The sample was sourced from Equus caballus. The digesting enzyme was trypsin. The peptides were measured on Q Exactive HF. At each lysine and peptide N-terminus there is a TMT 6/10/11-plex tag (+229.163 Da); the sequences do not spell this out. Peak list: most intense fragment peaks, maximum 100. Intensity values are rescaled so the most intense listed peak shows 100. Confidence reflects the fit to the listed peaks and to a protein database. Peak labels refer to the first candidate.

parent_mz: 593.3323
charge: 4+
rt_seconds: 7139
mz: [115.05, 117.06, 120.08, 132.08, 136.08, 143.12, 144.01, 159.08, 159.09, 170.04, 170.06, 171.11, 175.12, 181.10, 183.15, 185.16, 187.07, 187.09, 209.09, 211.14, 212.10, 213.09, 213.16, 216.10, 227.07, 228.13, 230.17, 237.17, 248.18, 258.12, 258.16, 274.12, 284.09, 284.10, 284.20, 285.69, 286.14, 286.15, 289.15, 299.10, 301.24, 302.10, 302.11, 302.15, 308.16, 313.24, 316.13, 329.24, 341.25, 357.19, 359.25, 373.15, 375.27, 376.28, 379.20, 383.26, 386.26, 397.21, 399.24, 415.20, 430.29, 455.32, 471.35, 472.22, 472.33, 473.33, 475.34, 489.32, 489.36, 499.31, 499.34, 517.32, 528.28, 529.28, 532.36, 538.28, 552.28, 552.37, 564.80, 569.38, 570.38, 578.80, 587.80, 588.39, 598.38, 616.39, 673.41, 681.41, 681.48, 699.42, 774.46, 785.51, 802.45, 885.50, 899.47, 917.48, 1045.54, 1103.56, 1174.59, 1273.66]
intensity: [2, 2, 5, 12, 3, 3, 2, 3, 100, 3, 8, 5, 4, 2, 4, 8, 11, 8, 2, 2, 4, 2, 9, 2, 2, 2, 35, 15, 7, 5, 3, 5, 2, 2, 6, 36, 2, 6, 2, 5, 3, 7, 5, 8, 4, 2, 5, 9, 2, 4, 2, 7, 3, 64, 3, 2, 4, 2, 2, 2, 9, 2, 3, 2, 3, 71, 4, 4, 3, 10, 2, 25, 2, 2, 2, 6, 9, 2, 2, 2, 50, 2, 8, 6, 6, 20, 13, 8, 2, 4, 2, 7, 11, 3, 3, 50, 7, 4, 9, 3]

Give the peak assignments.
159.09 is imm. W, 473.33 is y2, 376.28 is y1, 570.38 is y3, 917.48 is b7, 285.69 is y3++, 230.17 is whole tag, 517.32 is b3, 616.39 is b4, 237.17 is y2++, 673.41 is b5, 802.45 is b6, 187.07 is GE internal, 499.31 is b3-H2O, 430.29 is b2, 213.16 is VL internal, 329.24 is b1, 1174.59 is b9, 681.41 is y4-H2O, 185.16 is VL-CO internal, 302.10 is GED internal, 373.15 is DWA internal, 286.15 is VW internal, 284.20 is AVL internal, 588.39 is a4, 598.38 is b4-H2O, 171.11 is AV internal, 274.12 is DW-CO internal, 302.11 is DW internal, 316.13 is WE internal, 258.12 is WA internal, 489.32 is a3, 357.19 is WAV internal, 699.42 is y4, 1103.56 is b8, 159.08 is GE-CO internal, 301.24 is a1, 885.50 is y5, 899.47 is b7-H2O, 143.12 is AV-CO internal, 1273.66 is b10, 258.16 is VW-CO internal, 415.20 is VWE internal, 552.37 is y3-H2O, 774.46 is a6, 284.09 is GED-H2O internal, 528.28 is LVWE internal, 472.22 is DWAV internal, 286.14 is VGE internal, 383.26 is AVLV internal, 399.24 is LVW internal, 455.32 is y2-H2O, 359.25 is y1-NH3

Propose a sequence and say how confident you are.
VTSVGEDWAVLVWEPPK, high

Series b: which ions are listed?
b1, b2, b3, b4, b5, b6, b7, b8, b9 and b10.